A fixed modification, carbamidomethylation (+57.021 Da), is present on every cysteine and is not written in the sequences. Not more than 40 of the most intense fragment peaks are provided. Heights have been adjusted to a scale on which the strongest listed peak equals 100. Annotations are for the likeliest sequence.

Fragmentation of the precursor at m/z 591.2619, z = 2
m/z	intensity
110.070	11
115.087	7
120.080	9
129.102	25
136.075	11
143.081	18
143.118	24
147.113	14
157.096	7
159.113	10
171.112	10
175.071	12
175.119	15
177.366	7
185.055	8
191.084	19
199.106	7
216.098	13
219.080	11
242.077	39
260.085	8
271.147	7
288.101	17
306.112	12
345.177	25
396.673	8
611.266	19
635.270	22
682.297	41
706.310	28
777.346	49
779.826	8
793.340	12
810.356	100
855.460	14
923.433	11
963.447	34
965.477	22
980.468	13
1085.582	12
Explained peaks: y7+ at 777.35, y9+ at 963.45, y6+ at 706.31, y5+ at 635.27, a2+ at 191.08, b3-H2O+ at 288.10, y1+ at 175.12, b3+ at 306.11, b2+ at 219.08
Potential peptides: {"SMSVAAGCWGR": "99%"}
Modifications: only the fixed ones; Theoretical neutral mass: 1180.5117 Da; Explained intensity: 28%; Backbone bonds with an ion: 6 of 10; Observed mass: 1180.509 Da; Order not fixed by the main ion series: S1-M2, G7-G10

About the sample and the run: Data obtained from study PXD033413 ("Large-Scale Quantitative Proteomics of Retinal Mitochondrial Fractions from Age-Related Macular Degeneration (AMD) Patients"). The sample under study is from Homo sapiens. Sample details: material: retinal pigment epithelium, organelle-enriched fraction; clinical group: no AMD (Minnesota Grading System stage 1). enzyme=trypsin. Spectra from Orbitrap Fusion Lumos.